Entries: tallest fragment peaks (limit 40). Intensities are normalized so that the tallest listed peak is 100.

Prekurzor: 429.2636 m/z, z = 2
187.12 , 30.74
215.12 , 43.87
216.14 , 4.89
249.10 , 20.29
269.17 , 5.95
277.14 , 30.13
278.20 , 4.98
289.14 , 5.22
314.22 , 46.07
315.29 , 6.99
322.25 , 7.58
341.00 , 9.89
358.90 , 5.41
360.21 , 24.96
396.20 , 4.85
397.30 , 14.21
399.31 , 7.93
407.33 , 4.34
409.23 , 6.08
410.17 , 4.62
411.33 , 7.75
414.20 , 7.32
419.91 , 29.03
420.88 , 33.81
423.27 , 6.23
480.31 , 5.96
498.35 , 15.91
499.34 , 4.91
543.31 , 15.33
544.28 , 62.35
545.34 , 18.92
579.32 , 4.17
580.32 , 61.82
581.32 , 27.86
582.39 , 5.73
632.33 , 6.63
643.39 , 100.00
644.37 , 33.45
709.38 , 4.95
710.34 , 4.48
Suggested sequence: TLVLAANR
How sure: 98%
Modifications: none; Chemical formula: C37H68N12O11; Theoretical neutral mass: 856.5131 Da; Share of listed intensity explained: 57%; Bonds covered: 4 of 7; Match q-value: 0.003; Measured neutral mass: 856.513 Da; Residues whose order the peaks leave open: T1-L2, L4-A5, N7-R8
What each peak is:
187.12 , 30.74 (a2)
215.12 , 43.87 (b2)
216.14 , 4.89 (?)
249.10 , 20.29 (?)
269.17 , 5.95 (?)
277.14 , 30.13 (?)
278.20 , 4.98 (?)
289.14 , 5.22 (y2)
314.22 , 46.07 (b3)
315.29 , 6.99 (?)
322.25 , 7.58 (y6²⁺)
341.00 , 9.89 (?)
358.90 , 5.41 (?)
360.21 , 24.96 (y3)
396.20 , 4.85 (?)
397.30 , 14.21 (?)
399.31 , 7.93 (a4)
407.33 , 4.34 (?)
409.23 , 6.08 (b4-H2O)
410.17 , 4.62 (?)
411.33 , 7.75 (?)
414.20 , 7.32 (y4-NH3)
419.91 , 29.03 (?)
420.88 , 33.81 (?)
423.27 , 6.23 (?)
480.31 , 5.96 (b5-H2O)
498.35 , 15.91 (b5)
499.34 , 4.91 (b5 M+1)
543.31 , 15.33 (?)
544.28 , 62.35 (y5)
545.34 , 18.92 (y5 M+1)
579.32 , 4.17 (?)
580.32 , 61.82 (?)
581.32 , 27.86 (?)
582.39 , 5.73 (?)
632.33 , 6.63 (?)
643.39 , 100.00 (y6)
644.37 , 33.45 (y6 M+1)
709.38 , 4.95 (?)
710.34 , 4.48 (?)

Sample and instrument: The sample was obtained from Ceratopteris richardii. Conditions of this sample: run type: fraction series; material: frond extract; extract: native extract, size exclusion chromatography. Digestion was done with trypsin. Instrument for these spectra: Orbitrap Fusion. Expect fragment mass errors of up to 0.5 m/z.